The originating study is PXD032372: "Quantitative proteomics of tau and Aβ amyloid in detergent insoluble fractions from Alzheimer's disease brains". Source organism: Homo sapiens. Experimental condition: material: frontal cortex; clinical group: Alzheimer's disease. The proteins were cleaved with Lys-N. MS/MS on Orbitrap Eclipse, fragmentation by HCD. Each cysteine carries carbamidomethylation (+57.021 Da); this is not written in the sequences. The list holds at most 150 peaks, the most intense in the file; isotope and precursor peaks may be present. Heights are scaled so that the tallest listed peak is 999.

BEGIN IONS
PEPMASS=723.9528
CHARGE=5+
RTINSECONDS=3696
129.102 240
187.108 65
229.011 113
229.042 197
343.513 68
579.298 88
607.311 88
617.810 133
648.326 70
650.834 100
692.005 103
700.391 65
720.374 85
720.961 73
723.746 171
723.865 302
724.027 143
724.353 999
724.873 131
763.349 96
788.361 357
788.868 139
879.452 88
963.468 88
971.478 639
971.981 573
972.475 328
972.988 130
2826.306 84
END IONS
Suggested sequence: KQQERVASASAGSCDVPSPFNHRPGRPYCPFI (60%)
Precursor neutral mass: 3614.728 Da
Annotation:
mz,ion
971.48,y16(2+)
971.98,y16(2+)+i
788.36,b15(2+)
972.48,y16(2+)+2i
788.87,b15(2+)+i
650.83,b13(2+)
607.31,b12(2+)